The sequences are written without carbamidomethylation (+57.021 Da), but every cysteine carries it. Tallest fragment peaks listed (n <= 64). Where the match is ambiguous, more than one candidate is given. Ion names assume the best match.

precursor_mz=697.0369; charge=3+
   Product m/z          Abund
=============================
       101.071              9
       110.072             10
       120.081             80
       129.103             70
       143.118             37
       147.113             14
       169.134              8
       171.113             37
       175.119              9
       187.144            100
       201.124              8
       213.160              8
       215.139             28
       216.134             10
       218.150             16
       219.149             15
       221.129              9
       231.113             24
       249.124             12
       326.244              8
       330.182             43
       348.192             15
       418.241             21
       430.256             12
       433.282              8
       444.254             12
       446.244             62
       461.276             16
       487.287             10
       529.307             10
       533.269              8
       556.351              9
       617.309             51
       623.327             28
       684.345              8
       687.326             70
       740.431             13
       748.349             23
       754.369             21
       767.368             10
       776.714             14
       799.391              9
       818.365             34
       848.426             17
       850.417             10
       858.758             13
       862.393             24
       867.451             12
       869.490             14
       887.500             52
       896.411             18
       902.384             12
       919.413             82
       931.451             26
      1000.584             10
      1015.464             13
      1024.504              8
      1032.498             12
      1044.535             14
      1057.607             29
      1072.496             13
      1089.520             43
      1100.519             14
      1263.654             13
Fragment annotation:
  147.113 y1
  218.150 y2
  446.244 y4
  617.309 y6
  748.349 y7
  862.393 y8
  919.413 y9
  1032.498 y10
  1089.520 y11
  171.113 b2
  487.287 b5
  740.431 b8
  887.500 b9
  444.254 b9^2+
  1000.584 b10
  1057.607 b11
  529.307 b11^2+
  129.103 y1-H2O
  201.124 y2-NH3
  902.384 y9-NH3
  1015.464 y10-NH3
  1072.496 y11-NH3
  869.490 b9-H2O
  143.118 a2
  216.134 internal SK
  120.081 immonium F
Possible peptides:
  VASKTPVGFIGLGNMGNPMAK (almost certain, 99%)
Modifications: none
Chemical formula: C92H153N25O26S2
Error: +1.4 ppm
Intensity explained: 52%
Cleavages seen: 13 of 20

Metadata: Sample species: Homo sapiens. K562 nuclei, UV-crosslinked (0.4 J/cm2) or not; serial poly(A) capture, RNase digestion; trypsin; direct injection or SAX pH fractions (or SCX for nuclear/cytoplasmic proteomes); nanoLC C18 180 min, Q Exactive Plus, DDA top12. The sample: strain: K562; material: cytoplasmic fraction; extract: total protein; method: nanoLC-MS/MS Q Exactive Plus, data-dependent. Fragmentation mode: HCD.